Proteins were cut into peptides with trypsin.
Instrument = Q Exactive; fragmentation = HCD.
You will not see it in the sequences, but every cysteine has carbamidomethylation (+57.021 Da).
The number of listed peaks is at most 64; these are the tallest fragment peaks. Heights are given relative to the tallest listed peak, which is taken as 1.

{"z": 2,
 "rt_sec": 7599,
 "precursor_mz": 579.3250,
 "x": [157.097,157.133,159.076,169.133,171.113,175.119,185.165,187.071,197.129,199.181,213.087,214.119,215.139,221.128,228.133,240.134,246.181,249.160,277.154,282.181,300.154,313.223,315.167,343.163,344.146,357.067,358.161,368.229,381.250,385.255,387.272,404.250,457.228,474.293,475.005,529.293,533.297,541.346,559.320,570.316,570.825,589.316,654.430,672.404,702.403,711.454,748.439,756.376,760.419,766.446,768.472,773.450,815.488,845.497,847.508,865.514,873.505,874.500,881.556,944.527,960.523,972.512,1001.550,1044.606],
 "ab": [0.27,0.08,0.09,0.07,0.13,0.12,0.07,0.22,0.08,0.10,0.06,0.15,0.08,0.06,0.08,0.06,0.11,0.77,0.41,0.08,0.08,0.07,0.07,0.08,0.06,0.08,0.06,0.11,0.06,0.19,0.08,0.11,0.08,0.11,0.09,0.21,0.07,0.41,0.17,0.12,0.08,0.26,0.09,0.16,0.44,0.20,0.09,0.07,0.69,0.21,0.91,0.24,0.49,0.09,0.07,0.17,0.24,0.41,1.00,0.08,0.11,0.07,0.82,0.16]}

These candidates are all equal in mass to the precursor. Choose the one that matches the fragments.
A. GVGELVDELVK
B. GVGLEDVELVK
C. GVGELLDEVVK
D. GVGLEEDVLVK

C: GVGELLDEVVK. How many b and y ions does each candidate match? 8 for A, 6 for B, 10 for C and 6 for D.

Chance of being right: 0.99
Explained peaks:
* 1001.550 = y9+
* 815.488 = y7+
* 702.403 = y6+
* 157.097 = b2+
* 589.316 = y5+
* 214.119 = b3+
* 570.316 = prec-H2O++
* 246.181 = y2+
* 474.293 = y4+
* 300.154 = int(GEL)
* 944.527 = y8+
* 457.228 = int(LDEV)
* 343.163 = b4+
* 315.167 = a4+
* 358.161 = int(LDE)
* 344.146 = int(DEV)
Probable co-eluting peptide: YLLGGIGVPIR (2+), giving y1+ 175.119, b2+ 277.154, y3+ 385.255, y5+ 541.346, y6+ 654.430, y7+ 711.454, y8+ 768.472, b8+ 773.450, y9+ 881.556